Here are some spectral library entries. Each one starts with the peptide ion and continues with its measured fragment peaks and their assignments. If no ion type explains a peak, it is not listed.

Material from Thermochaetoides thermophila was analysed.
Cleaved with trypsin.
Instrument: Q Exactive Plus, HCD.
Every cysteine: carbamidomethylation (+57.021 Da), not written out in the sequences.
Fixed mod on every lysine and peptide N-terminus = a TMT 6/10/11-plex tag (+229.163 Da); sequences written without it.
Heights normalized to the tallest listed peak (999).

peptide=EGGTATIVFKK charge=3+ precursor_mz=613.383
'120.080': 225 <immonium F>
'230.169': 999 <intact tag>
'359.212': 344 <b(1)>
'376.273': 488 <y(1)>
'440.802': 132 <y(3)^2>
'490.338': 141 <y(4)^2>
'490.838': 147 <y(4)^2 isotope>
'574.302': 108 <b(4)>
'607.383': 138 <precursor-H2O^3>
'645.339': 213 <b(5)>
'728.377': 106 <b(6)-H2O>
'731.935': 219 <b(10)^2>
'733.533': 149 <y(2)>
'740.466': 296 <y(10)^2>
'746.385': 455 <b(6)>
'859.472': 132 <b(7)>
'880.599': 370 <y(3)>
'958.539': 181 <b(8)>
'979.673': 356 <y(4)>
Probability: 99%

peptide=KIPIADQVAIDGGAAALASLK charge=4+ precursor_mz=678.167
'157.133': 30 <IA-CO internal>
'185.128': 40 <IA internal>
'229.117': 27 <ID internal>
'230.076': 65 <DGG internal>
'230.169': 64 <intact tag>
'286.138': 30 <IDG internal>
'300.154': 33 <IAD internal>
'301.113': 39 <DGGA internal>
'343.160': 25 <DQV internal>
'376.275': 459 <y(1)>
'414.197': 23 <ADQV internal>
'489.358': 257 <y(2)>
'548.859': 81 <b(6)^2>
'576.390': 543 <y(3)>
'612.888': 268 <b(7)^2>
'629.418': 58 <y(4)-H2O>
'647.428': 576 <y(4)>
'662.422': 462 <b(8)^2>
'689.430': 40 <b(9)-NH3^2>
'697.941': 999 <b(9)^2>
'700.509': 40 <b(2)>
'742.500': 22 <y(5)-H2O>
'754.483': 277 <b(10)^2>
'760.511': 198 <y(5)>
'811.996': 224 <b(11)^2>
'831.550': 88 <y(6)>
'840.507': 79 <b(12)^2>
'860.013': 45 <b(13)-H2O^2>
'869.018': 379 <b(13)^2>
'896.031': 24 <b(14)-NH3^2>
'902.588': 44 <y(7)>
'904.535': 221 <b(14)^2>
'940.055': 130 <b(15)^2>
'975.573': 71 <b(16)^2>
'976.073': 108 <b(16)^2 isotope>
'1096.702': 30 <b(6)>
'1323.835': 22 <b(8)>
Probability: 99%

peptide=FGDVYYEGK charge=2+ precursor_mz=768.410
'136.075': 113 <immonium Y>
'230.169': 983 <intact tag>
'349.242': 114 <a(1)>
'376.274': 370 <y(1)>
'377.237': 188 <b(1)>
'433.295': 454 <y(2)>
'434.258': 62 <b(2)>
'549.285': 999 <b(3)>
'562.338': 216 <y(3)>
'648.354': 331 <b(4)>
'725.402': 319 <y(4)>
'759.408': 130 <precursor-H2O^2>
'783.425': 85 <a(5)>
'811.417': 352 <b(5)>
'888.465': 395 <y(5)>
'946.491': 48 <a(6)>
'974.480': 195 <b(6)>
'987.532': 569 <y(6)>
'1075.525': 75 <a(7)>
'1102.557': 89 <y(7)>
'1103.524': 288 <b(7)>
'1159.578': 315 <y(8)>
Probability: 99%

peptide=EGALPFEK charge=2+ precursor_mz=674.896
'120.080': 92 <immonium F>
'230.169': 437 <intact tag>
'331.217': 93 <a(1)>
'359.211': 193 <b(1)>
'376.274': 346 <y(1)>
'416.233': 80 <b(2)>
'459.276': 106 <a(3)>
'487.270': 474 <b(3)>
'505.316': 108 <y(2)>
'572.358': 152 <a(4)>
'600.354': 565 <b(4)>
'652.388': 48 <y(3)>
'665.891': 74 <precursor-H2O^2>
'749.438': 999 <y(4)>
'844.472': 54 <b(6)>
'862.521': 169 <y(5)>
'933.557': 39 <y(6)>
'973.515': 105 <b(7)>
'990.580': 206 <y(7)>
Probability: 99%

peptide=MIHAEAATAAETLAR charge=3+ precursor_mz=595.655
'110.071': 345 <immonium H>
'145.096': 29 <AT-CO internal>
'173.092': 73 <AT internal>
'175.118': 141 <y(1)>
'201.086': 100 <AE internal>
'229.129': 29 <y(2)-NH3>
'230.169': 96 <intact tag>
'244.129': 36 <AAT internal>
'246.155': 28 <y(2)>
'272.123': 88 <AEA internal>
'306.180': 999 <b(3)^2>
'341.698': 432 <b(4)^2>
'359.239': 28 <y(3)>
'361.210': 118 <b(1)>
'406.219': 959 <b(5)^2>
'441.738': 814 <b(6)^2>
'446.298': 59 <a(2)>
'460.287': 170 <y(4)>
'474.293': 586 <b(2)>
'477.256': 250 <b(7)^2>
'518.775': 349 <b(8)-H2O^2>
'527.781': 55 <b(8)^2>
'554.294': 59 <b(9)-H2O^2>
'563.298': 35 <b(9)^2>
'583.358': 46 <a(3)>
'589.329': 212 <y(5)>
'589.984': 56 <precursor-NH3^3>
'611.352': 300 <b(3)>
'660.366': 531 <y(6)>
'682.391': 92 <b(4)>
'731.404': 589 <y(7)>
'811.431': 98 <b(5)>
'814.445': 74 <y(8)-H2O>
'832.451': 719 <y(8)>
'882.469': 71 <b(6)>
'885.479': 40 <y(9)-H2O>
'903.488': 511 <y(9)>
'953.505': 46 <b(7)>
'956.510': 54 <y(10)-H2O>
'974.525': 457 <y(10)>
'1085.552': 73 <y(11)-H2O>
'1103.565': 243 <y(11)>
'1174.604': 103 <y(12)>
Probability: 99%